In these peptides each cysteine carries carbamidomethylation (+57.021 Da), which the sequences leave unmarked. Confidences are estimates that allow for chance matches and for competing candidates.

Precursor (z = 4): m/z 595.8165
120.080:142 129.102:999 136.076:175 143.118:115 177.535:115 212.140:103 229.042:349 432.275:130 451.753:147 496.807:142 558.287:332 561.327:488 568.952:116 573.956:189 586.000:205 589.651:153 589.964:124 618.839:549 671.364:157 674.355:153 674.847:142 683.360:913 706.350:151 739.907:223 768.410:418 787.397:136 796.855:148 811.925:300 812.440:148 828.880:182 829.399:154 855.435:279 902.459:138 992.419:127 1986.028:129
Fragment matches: 432.275 = y7(2+) | 496.807 = y8(2+) | 561.327 = y9(2+) | 618.839 = y10(2+) | 683.360 = y11(2+) | 739.907 = y12(2+) | 768.410 = y13(2+) | 811.925 = y14(2+) | 855.435 = y15(2+) | 558.287 = b5 | 671.364 = b6 | 902.459 = b9 | 674.355 = y11-H2O(2+) | 674.847 = y11-NH3(2+)
First choice: KSNIDISSGLEDEEPKRPLPR (confidence 0.99)
Molecular formula: C101H170N30O36; Theoretical neutral mass: 2379.2394 Da; Bond coverage: 10 of 20; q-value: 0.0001; Neutral mass: 2379.237 Da; Residues the ladder does not order: K1-D5, P15-R21

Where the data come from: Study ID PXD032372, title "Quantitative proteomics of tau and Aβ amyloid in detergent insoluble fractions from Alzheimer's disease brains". Species sampled: Homo sapiens. 1% sarkosyl extraction of frontal cortex, 100,000g pellet, trypsin or Lys-N digestion, stable isotope labelled standards, label-free LC-MS/MS on Orbitrap. The enzyme used for digestion was Lys-N. The instrument was Orbitrap Eclipse, and the fragmentation method was HCD.